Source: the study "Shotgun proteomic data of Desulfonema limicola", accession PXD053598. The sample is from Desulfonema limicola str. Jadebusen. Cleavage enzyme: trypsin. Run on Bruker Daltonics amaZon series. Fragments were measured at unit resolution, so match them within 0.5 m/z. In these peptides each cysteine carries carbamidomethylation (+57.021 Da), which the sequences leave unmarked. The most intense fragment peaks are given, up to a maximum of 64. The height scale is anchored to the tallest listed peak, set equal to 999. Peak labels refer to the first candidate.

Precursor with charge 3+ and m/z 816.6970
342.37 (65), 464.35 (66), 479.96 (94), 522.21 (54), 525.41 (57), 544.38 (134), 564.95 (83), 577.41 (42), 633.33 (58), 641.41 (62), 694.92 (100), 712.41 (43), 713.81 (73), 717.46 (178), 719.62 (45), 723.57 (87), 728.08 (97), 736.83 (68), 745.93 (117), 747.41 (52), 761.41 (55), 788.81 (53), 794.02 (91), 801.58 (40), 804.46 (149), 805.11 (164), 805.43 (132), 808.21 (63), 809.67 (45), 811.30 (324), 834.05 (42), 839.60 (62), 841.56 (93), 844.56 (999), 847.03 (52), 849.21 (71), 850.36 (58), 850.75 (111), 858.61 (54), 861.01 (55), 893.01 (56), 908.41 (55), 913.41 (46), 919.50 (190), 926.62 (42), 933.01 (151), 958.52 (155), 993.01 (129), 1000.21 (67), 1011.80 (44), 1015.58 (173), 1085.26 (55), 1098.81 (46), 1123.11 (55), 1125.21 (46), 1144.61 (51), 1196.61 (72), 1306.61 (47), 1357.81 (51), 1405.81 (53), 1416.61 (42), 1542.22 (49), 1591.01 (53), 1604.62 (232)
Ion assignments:
* 464.35 = y4
* 747.41 = y6
* 844.56 = y7
* 958.52 = y8
* 479.96 = y8(2+)
* 1015.58 = y9
* 564.95 = y10(2+)
* 804.46 = y14(2+)
* 919.50 = y16(2+)
* 712.41 = b6
* 841.56 = b7
* 717.46 = b12(2+)
* 745.93 = b13(2+)
* 1604.62 = b14
* 993.01 = b17(2+)
* 1123.11 = b19(2+)
* 633.33 = y5-17
* 1416.61 = b12-17
* 794.02 = b14-18(2+)
Call: DFYGQTESTCMIGNPPWMEGK (99%)
Formula: C106H154N26O35S3
Calculated monoisotopic mass: 2447.0232 Da
Error: +18.8 ppm
Share of listed intensity explained: 48%
Species: Desulfonema limicola